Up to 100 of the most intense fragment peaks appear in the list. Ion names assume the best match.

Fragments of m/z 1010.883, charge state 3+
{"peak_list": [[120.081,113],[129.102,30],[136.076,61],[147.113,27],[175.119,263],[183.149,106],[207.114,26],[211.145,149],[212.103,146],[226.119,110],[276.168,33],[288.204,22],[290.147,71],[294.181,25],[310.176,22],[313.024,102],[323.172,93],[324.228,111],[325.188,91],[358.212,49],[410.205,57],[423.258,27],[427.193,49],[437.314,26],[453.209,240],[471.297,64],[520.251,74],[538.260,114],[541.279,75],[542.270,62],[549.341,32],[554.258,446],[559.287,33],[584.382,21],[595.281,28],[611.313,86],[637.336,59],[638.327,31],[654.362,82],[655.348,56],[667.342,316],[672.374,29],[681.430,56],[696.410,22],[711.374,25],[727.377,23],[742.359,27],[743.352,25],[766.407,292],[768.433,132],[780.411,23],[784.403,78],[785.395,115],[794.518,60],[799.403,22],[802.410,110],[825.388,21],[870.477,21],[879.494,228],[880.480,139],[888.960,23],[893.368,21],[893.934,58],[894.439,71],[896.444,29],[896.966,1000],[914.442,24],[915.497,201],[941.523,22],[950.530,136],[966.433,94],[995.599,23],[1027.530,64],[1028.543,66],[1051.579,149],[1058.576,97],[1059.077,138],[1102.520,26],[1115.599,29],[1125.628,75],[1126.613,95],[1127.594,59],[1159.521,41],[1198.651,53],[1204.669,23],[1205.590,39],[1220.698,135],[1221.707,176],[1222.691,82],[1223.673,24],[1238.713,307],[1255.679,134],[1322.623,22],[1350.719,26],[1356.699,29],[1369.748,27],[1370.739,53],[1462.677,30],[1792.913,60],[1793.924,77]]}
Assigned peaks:
imm(F): 120.081
imm(Y): 136.076
y1: 175.119
internal-PL-28: 183.149
internal-PL: 211.145
internal-NP: 212.103
b3-18: 226.119
y2: 290.147
internal-PPQ: 323.172
internal-LPL: 324.228
internal-NPL: 325.188
internal-PLF: 358.212
internal-PPQS: 410.205
b5-18: 427.193
internal-LPLI: 437.314
y3: 453.209
internal-PLFL: 471.297
internal-PPQSQ: 538.260
y4: 554.258
internal-PPQSQG: 595.281
b7-18: 637.336
b7: 655.348
y5: 667.342
internal-PLFLPL: 681.430
y13-17^2+: 727.377
y6: 766.407
b8-18: 784.403
b8: 802.410
y7: 879.494
y16^2+: 896.966
b9: 915.497
y8: 950.530
y9: 1051.579
y19^2+: 1058.576
y19^2+ M+1: 1059.077
b11: 1125.628
y10: 1198.651
b12-18: 1220.698
b12-18 M+1: 1221.707
b12: 1238.713
y11: 1255.679
y16: 1792.913
y16 M+1: 1793.924
ID: GSVSNPLFLPLIPPQSQGFTAIVLTYDR
Chance of being right: 99%
Modified residues: none | Backbone bonds with an ion: 16 of 27 | From protein: Exostosin-2 (EXT2, Q93063) | Residues: 438-465 | Protein's organism: Homo sapiens | Order not fixed by the main ion series: G1-L7, P10-L11, P13-Q17

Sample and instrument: The specimen is from Homo sapiens. The spectra were recorded with HCD fragmentation.